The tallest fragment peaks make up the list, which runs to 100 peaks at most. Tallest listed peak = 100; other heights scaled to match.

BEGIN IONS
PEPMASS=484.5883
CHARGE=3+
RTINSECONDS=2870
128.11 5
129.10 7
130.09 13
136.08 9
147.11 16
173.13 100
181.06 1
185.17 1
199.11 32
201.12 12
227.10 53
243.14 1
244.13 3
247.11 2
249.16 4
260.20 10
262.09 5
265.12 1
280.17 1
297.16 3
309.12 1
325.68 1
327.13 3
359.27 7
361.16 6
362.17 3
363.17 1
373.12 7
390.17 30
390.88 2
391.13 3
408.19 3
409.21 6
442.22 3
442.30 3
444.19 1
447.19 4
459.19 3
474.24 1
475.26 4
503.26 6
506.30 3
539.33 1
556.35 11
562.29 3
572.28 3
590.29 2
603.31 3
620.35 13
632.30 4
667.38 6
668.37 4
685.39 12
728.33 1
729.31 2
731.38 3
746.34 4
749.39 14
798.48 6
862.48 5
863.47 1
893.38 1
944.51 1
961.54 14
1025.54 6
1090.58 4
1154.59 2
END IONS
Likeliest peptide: SLPEYLENM[Oxidation]VIK
Est. probability: 0.99
Formula: C65H106N14O21S
Explained intensity: 87%
Measured neutral mass: 1450.743 Da
Order not shown by the fragments: S1-L2
Labelled peaks:
129.10,y(1)-H2O
130.09,y(1)-NH3
136.08,imm(Y)
147.11,y(1)
173.13,a(2)
199.11,PE-CO internal
201.12,b(2)
227.10,PE internal
243.14,LE internal
247.11,M[Oxidation]V internal
260.20,y(2)
262.09,NM[Oxidation] internal
280.17,b(3)-H2O
359.27,y(3)
361.16,NM[Oxidation]V internal
373.12,ENM[Oxidation]-H2O internal
390.17,PEY internal
391.13,ENM[Oxidation] internal
409.21,b(4)-H2O
442.30,y(4)-CH4SO
474.24,NM[Oxidation]VI internal
503.26,LPEY internal
506.30,y(4)
556.35,y(5)-CH4SO
562.29,a(5)
572.28,b(5)-H2O
590.29,b(5)
620.35,y(5)
632.30,PEYLE internal
685.39,y(6)-CH4SO
731.38,y(6)-H2O
746.34,PEYLEN internal
749.39,y(6)
798.48,y(7)-CH4SO
862.48,y(7)
961.54,y(8)-CH4SO
1025.54,y(8)
1090.58,y(9)-CH4SO
1154.59,y(9)

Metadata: The sample was sourced from Homo sapiens. The digestion used trypsin. Fragmentation was done with HCD.